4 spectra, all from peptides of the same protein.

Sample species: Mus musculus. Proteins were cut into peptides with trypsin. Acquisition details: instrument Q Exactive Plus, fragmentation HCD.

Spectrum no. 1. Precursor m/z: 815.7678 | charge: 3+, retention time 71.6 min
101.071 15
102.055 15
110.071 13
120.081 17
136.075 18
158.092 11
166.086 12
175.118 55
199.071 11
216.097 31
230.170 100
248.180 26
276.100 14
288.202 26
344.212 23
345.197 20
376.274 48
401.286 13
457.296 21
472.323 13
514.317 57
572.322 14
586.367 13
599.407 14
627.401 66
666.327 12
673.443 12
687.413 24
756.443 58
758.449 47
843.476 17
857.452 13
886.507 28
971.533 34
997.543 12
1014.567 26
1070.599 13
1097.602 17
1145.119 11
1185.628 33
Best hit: [+229.1629]-NLGIESQVDVM[+15.9949]QQATNAILR, 99%
Ion assignments:
101.071 15 imm(Q)
102.055 15 imm(E)
110.071 13 ?
120.081 17 ?
136.075 18 ?
158.092 11 y1-NH3
166.086 12 ?
175.118 55 y1
199.071 11 ?
216.097 31 SQ internal
230.170 100 tag ion
248.180 26 ?
276.100 14 M[+15.9949]Q internal
288.202 26 y2
344.212 23 b1
345.197 20 ?
376.274 48 ?
401.286 13 y3
457.296 21 b2
472.323 13 y4
514.317 57 b3
572.322 14 ?
586.367 13 y5
599.407 14 a4
627.401 66 b4
666.327 12 ?
673.443 12 ?
687.413 24 y6
756.443 58 b5
758.449 47 y7
843.476 17 b6
857.452 13 ?
886.507 28 y8
971.533 34 b7
997.543 12 y9-NH3
1014.567 26 y9
1070.599 13 b8
1097.602 17 y10-CH4SO
1145.119 11 ?
1185.628 33 b9

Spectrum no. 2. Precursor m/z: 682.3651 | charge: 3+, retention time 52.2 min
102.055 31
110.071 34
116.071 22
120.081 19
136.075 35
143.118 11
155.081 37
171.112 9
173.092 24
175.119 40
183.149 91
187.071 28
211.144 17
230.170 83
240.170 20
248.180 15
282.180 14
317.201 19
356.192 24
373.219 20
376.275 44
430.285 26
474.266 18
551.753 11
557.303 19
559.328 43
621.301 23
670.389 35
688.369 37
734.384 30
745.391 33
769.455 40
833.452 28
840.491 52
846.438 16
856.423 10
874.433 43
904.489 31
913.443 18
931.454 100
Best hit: [+229.1629]-SLEEGEGPIAVIM[+15.9949]TPTR, 99%
Ion assignments:
102.055 31 imm(E)
110.071 34 ?
116.071 22 ?
120.081 19 ?
136.075 35 ?
143.118 11 AV-CO internal
155.081 37 GP internal
171.112 9 AV internal
173.092 24 ?
175.119 40 y1
183.149 91 PI-CO internal
187.071 28 EG internal
211.144 17 PI internal
230.170 83 tag ion
240.170 20 ?
248.180 15 ?
282.180 14 PIA internal
317.201 19 b1
356.192 24 y3-NH3
373.219 20 y3
376.275 44 ?
430.285 26 b2
474.266 18 y4
551.753 11 ?
557.303 19 y5-CH4SO
559.328 43 b3
621.301 23 y5
670.389 35 y6-CH4SO
688.369 37 b4
734.384 30 y6
745.391 33 b5
769.455 40 y7-CH4SO
833.452 28 y7
840.491 52 y8-CH4SO
846.438 16 a6
856.423 10 b6-H2O
874.433 43 b6
904.489 31 y8
913.443 18 b7-H2O
931.454 100 b7

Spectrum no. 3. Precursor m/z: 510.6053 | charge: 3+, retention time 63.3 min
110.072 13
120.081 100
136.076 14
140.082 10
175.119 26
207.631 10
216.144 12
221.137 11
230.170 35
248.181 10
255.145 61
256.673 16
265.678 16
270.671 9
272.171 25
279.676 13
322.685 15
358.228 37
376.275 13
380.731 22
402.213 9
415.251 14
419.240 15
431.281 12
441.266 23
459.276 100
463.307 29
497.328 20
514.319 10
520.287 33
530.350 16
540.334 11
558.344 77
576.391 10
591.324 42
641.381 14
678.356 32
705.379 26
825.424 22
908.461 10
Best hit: [+229.1629]-QTVM[+15.9949]FSATFPR, 90%
Ion assignments:
110.072 13 ?
120.081 100 imm(F)
136.076 14 ?
140.082 10 ?
175.119 26 y1
207.631 10 ?
216.144 12 ?
221.137 11 ?
230.170 35 tag ion
248.181 10 ?
255.145 61 y2-NH3
256.673 16 ?
265.678 16 ?
270.671 9 ?
272.171 25 y2
279.676 13 ?
322.685 15 ?
358.228 37 b1
376.275 13 ?
380.731 22 ?
402.213 9 y3-NH3
415.251 14 ?
419.240 15 y3
431.281 12 a2
441.266 23 b2-H2O
459.276 100 b2
463.307 29 ?
497.328 20 ?
514.319 10 ?
520.287 33 y4
530.350 16 a3
540.334 11 b3-H2O
558.344 77 b3
576.391 10 ?
591.324 42 y5
641.381 14 b4-CH4SO
678.356 32 y6
705.379 26 b4
825.424 22 y7
908.461 10 y8-CH4SO

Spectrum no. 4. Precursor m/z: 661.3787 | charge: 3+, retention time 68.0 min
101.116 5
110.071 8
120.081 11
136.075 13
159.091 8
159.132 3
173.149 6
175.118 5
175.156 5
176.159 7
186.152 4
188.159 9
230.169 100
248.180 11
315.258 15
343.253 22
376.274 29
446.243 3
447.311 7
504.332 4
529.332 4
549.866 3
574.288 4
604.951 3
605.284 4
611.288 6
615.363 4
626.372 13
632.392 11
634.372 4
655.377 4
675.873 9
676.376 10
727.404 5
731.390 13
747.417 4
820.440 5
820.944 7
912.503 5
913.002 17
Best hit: [+229.1629]-LWSDFK[+229.1629]DQQK[+229.1629], 99%
Ion assignments:
101.116 5 ?
110.071 8 ?
120.081 11 imm(F)
136.075 13 ?
159.091 8 imm(W)
159.132 3 ?
173.149 6 ?
175.118 5 ?
175.156 5 ?
176.159 7 ?
186.152 4 ?
188.159 9 ?
230.169 100 tag ion
248.180 11 ?
315.258 15 a1
343.253 22 b1
376.274 29 y1
446.243 3 ?
447.311 7 ?
504.332 4 y2
529.332 4 b2
549.866 3 ?
574.288 4 ?
604.951 3 ?
605.284 4 ?
611.288 6 ?
615.363 4 y3-NH3
626.372 13 y6++
632.392 11 y3
634.372 4 ?
655.377 4 parent-H2O+++
675.873 9 b7++
676.376 10 b7++ isotope
727.404 5 y8++
731.390 13 b4
747.417 4 y4
820.440 5 y9++
820.944 7 y9++ isotope
912.503 5 ?
913.002 17 ?

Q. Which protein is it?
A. Probable ATP-dependent RNA helicase DDX46 (Ddx46, Q569Z5).

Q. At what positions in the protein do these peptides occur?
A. SLEEGEGPIAVIMTPTR (439-455), QTVMFSATFPR (555-565), LWSDFKDQQK (752-761), NLGIESQVDVMQQATNAILR (864-883).

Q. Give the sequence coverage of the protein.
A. 6% of the protein: 58 of 1032 residues.